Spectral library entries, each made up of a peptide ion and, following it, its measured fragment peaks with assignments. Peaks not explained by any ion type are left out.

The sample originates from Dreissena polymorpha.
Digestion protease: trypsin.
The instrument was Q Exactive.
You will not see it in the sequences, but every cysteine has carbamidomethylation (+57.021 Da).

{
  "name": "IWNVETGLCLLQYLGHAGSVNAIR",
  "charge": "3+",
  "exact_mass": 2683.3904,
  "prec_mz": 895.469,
  "mass_to_charge": [272.175, 300.168, 414.211, 716.404, 787.436, 886.466, 886.966, 906.489, 924.500, 981.523, 1086.581, 1094.602, 1193.115, 1257.678, 1299.654, 1385.719, 1498.807, 1499.819],
  "abundance": [26, 66, 62, 41, 59, 16, 24, 17, 18, 100, 40, 61, 16, 75, 54, 71, 18, 18],
  "label": ["a2", "b2", "b3", "y7", "y8", "y16(2+)", "y16(2+) M+1", "y9-18", "y9", "y10", "y20(2+)", "y11", "y22(2+)", "y12", "b11", "y13", "y14", "y14 M+1"]
}
Assignment confidence: 99%

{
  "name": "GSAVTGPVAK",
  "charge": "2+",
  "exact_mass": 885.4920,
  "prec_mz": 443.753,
  "mass_to_charge": [70.066, 72.081, 74.060, 84.081, 117.066, 127.050, 127.086, 129.102, 130.086, 143.118, 145.061, 147.113, 155.081, 169.133, 171.112, 197.128, 198.087, 200.139, 201.123, 216.098, 218.150, 254.149, 256.128, 287.171, 315.169, 325.185, 327.203, 355.197, 362.718, 414.271, 471.293, 572.339, 671.413, 742.442],
  "abundance": [28, 49, 4, 33, 12, 4, 11, 46, 10, 34, 16, 24, 8, 18, 11, 4, 79, 5, 9, 30, 27, 8, 11, 13, 4, 3, 17, 8, 4, 17, 40, 100, 29, 10],
  "label": ["immonium P", "immonium V", "immonium T", "immonium K-17", "a2", "b2-18", "internal GP-28", "y1-18", "y1-17", "internal AV-28", "b2", "y1", "internal GP", "internal PV-28", "internal AV", "internal PV", "b3-18", "y2-18", "y2-17", "b3", "y2", "internal GPV", "internal TGP", "a4", "b4", "internal GPVA", "y7-18(2+)", "internal VTGP", "y8-18(2+)", "y4", "y5", "y6", "y7", "y8"]
}
Assignment confidence: 99%

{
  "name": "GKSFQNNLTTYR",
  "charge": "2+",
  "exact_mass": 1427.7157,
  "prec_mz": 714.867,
  "mass_to_charge": [101.071, 120.081, 136.076, 158.092, 168.113, 169.097, 175.119, 186.123, 187.144, 197.128, 207.112, 215.139, 235.107, 243.108, 255.144, 273.156, 276.132, 311.169, 329.183, 338.181, 439.233, 496.253, 540.278, 653.361, 767.407, 864.423, 881.447, 992.484, 1009.507, 1139.553, 1156.578, 1225.595, 1226.591, 1243.603],
  "abundance": [16, 27, 18, 5, 4, 20, 59, 90, 12, 6, 29, 6, 4, 4, 21, 22, 5, 5, 6, 19, 22, 4, 27, 26, 25, 7, 67, 19, 63, 7, 56, 12, 17, 100],
  "label": ["immonium Q", "immonium F", "immonium Y", "y1-17", "b2-18", "b2-17", "y1", "b2", "internal LT-28", "internal LT-18", "internal SF-28", "internal LT", "internal SF", "internal QN", "b3-18", "b3", "internal FQ", "internal NLT-18", "internal NLT", "y2", "y3", "y8-18(2+)", "y4", "y5", "y6", "y7-17", "y7", "y8-17", "y8", "y9-17", "y9", "y10-18", "y10-17", "y10"]
}
Assignment confidence: 99%

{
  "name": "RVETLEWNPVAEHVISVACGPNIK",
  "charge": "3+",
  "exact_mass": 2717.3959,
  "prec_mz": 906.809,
  "mass_to_charge": [235.119, 528.316, 563.291, 688.341, 728.395, 759.388, 781.392, 830.926, 858.453, 887.480, 914.474, 945.482, 971.524, 1028.515, 1058.573, 1157.639, 1224.648, 1294.701, 1295.680, 1424.718, 1494.796],
  "abundance": [28, 18, 26, 21, 37, 31, 60, 40, 19, 21, 27, 48, 17, 98, 100, 45, 24, 18, 36, 96, 22],
  "label": ["b4-17(2+)", "y5", "b9(2+)", "y6", "b6", "y7", "b13(2+)", "b14(2+)", "y8", "b15(2+)", "b7", "y9", "b17-18(2+)", "b8", "y10", "y11", "b10", "y12", "b11", "b12", "y14"]
}
Assignment confidence: 99%

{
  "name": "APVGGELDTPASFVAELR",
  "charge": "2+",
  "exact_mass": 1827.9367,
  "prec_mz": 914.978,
  "mass_to_charge": [141.102, 169.097, 169.133, 175.119, 197.128, 244.093, 250.155, 254.150, 268.164, 288.203, 300.157, 311.170, 325.186, 354.215, 357.176, 382.206, 440.213, 488.280, 511.249, 553.297, 587.351, 596.337, 624.346, 734.422, 739.366, 821.437, 822.418, 840.421, 870.940, 879.452, 892.491, 905.962, 971.539, 989.541, 1072.594, 1090.589, 1187.588, 1188.610, 1205.617, 1318.698, 1447.741, 1504.762, 1544.778, 1561.786, 1660.849],
  "abundance": [30, 50, 15, 16, 13, 9, 4, 8, 10, 19, 3, 7, 10, 2, 3, 3, 15, 8, 16, 7, 4, 9, 7, 4, 13, 3, 2, 4, 2, 8, 8, 3, 3, 100, 3, 61, 4, 3, 59, 49, 12, 22, 3, 69, 22],
  "label": ["a2", "b2", "internal PV-28", "y1", "internal PV", "internal GGE", "b3-18", "internal PVG", "b3", "y2", "internal GEL", "internal PVGG", "b4", "a5", "internal GGEL", "b5", "internal PVGGE", "y4", "b6", "internal PVGGEL", "y5", "a7", "b7", "y6", "b8", "y7", "y16-17(2+)", "b9", "y17-17(2+)", "y17(2+)", "y8", "precursor-18(2+)", "y9-18", "y9", "y10-18", "y10", "y11-18", "y11-17", "y11", "y12", "y13", "y14", "y15-17", "y15", "y16"]
}
Assignment confidence: 99%